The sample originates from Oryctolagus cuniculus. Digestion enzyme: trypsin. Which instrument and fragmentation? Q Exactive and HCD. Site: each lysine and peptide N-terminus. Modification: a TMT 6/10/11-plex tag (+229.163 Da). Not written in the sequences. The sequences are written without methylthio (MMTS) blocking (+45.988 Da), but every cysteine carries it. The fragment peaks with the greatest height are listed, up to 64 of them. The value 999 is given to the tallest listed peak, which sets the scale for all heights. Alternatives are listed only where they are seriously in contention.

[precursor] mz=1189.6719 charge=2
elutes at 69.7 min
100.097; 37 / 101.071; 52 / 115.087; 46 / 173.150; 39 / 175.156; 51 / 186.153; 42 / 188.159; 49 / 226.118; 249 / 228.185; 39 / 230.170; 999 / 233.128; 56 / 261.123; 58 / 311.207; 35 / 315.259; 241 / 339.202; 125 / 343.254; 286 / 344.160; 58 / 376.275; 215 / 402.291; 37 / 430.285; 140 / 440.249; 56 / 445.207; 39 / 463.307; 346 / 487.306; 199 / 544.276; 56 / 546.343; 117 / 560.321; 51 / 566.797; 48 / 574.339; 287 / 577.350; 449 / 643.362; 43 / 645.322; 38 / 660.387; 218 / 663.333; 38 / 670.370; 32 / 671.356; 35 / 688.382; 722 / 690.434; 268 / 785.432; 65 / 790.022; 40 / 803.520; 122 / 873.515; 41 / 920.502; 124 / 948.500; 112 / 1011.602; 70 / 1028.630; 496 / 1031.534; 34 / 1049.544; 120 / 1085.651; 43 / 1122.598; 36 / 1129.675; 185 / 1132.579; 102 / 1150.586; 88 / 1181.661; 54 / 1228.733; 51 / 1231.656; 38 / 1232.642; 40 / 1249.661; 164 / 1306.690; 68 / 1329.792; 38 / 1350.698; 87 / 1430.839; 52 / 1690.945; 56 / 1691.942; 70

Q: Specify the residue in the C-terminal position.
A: Lysine (K)

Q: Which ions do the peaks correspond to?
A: 376.275 y(1), 463.307 y(2), 577.350 y(3), 690.434 y(4), 803.520 y(5), 1028.630 y(7), 1129.675 y(8), 1228.733 y(9), 1329.792 y(10), 1430.839 y(11), 1690.945 y(13), 343.254 b(1), 430.285 b(2), 487.306 b(3), 574.339 b(4), 688.382 b(5), 785.432 b(6), 948.500 b(7), 1049.544 b(8), 1150.586 b(9), 1249.661 b(10), 1350.698 b(11), 560.321 y(3)-NH3, 1011.602 y(7)-NH3, 670.370 b(5)-H2O, 671.356 b(5)-NH3, 1031.534 b(8)-H2O, 1132.579 b(9)-H2O, 1231.656 b(10)-H2O, 1232.642 b(10)-NH3, 315.259 a(1), 402.291 a(2), 546.343 a(4), 660.387 a(5), 920.502 a(7), 1122.598 a(9), 226.118 PQ internal, 233.128 PY-CO internal, 261.123 PY internal, 339.202 PQI internal, 440.249 TPQI internal, 663.333 PYTTVT internal, 101.071 Q immonium, 230.170 cleaved tag, 1691.942 y(13) iso1

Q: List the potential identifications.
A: LSGSNPYTTVTPQIINSK (prob. 0.99)

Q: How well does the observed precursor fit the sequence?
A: Error +1.4 ppm vs. calculated m/z 1189.6702.

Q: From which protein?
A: Actinin alpha 4 (ACTN4, G1TUC8), residues 374 to 391.

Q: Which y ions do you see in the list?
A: y1, y2, y3, y4, y5, y7, y8, y9, y10, y11 and y13.